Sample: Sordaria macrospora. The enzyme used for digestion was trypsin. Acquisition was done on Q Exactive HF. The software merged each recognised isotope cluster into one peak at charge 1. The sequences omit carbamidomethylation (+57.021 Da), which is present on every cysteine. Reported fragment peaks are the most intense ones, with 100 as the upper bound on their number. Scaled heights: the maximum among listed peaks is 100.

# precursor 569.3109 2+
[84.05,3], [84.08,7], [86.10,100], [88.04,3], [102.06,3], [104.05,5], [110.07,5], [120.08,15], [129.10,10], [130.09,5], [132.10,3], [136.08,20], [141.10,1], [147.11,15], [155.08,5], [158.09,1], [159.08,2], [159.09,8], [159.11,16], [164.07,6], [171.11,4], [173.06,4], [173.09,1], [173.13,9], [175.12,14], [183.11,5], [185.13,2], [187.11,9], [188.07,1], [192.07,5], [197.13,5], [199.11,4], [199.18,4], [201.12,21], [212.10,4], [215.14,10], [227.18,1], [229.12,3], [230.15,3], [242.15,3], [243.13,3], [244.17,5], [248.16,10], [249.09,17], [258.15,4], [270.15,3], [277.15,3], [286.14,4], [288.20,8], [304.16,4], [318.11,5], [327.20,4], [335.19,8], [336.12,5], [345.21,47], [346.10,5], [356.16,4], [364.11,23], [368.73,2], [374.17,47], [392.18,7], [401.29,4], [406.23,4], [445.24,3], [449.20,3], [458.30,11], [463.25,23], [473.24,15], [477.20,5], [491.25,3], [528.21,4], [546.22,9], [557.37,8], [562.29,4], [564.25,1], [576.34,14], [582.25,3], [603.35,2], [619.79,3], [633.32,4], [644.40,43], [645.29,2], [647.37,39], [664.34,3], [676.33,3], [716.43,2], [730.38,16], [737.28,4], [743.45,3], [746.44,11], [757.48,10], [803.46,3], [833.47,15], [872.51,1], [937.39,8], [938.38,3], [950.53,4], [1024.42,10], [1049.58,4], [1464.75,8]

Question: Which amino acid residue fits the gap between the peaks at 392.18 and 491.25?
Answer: The gap is 99.07, which matches valine (V), residue mass 99.07.

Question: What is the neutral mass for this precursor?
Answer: In daltons, 1136.607, from (m/z − 1.00728) × 2.

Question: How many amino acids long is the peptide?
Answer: A total of 11 residues.

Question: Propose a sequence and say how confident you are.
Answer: {"[Formyl]-YLSVAIGASTK": "90%"}

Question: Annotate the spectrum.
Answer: 86.10 immonium L/I; 374.17 b3-H2O; 647.37 y7; 463.25 y5; 201.12 int. LS; 136.08 immonium Y; 159.11 int. SV-CO; 473.24 b4-H2O; 833.47 y9; 147.11 y1; 576.34 y6; 746.44 y8; 248.16 y2; 129.10 y1-H2O; 187.11 int. SV; 173.13 int. LS-CO; 335.19 y3; 84.08 immonium K-NH3; 392.18 b3; 164.07 a1; 183.11 int. LS-H2O; 130.09 y1-NH3; 192.07 b1; 258.15 int. SVA; 171.11 int. VA; 406.23 y4; 562.29 b5; 491.25 b4; 277.15 a2; 242.15 int. AIG; 445.24 y5-H2O; 230.15 y2-H2O; 159.08 int. AS; 185.13 int. AI

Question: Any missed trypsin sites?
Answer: Missed cleavages: none.

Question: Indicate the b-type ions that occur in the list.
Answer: b1, b3, b4 and b5.